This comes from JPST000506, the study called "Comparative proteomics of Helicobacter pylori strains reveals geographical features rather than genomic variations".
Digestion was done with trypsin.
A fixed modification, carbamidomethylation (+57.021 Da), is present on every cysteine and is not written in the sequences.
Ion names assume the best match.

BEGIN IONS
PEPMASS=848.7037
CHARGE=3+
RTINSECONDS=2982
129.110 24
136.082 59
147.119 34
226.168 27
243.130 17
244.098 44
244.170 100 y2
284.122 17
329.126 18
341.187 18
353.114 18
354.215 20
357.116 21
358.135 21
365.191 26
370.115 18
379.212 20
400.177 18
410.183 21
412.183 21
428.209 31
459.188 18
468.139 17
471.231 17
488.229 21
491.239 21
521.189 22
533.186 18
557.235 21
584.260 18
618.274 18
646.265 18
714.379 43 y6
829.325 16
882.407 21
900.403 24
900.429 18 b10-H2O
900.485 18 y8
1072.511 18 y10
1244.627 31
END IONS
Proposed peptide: VGVGCTSLGSM(+15.99)YEDGDSVDQNIPK
Estimated confidence: 0.60
Next best: -
Neutral mass: 2543.089 Da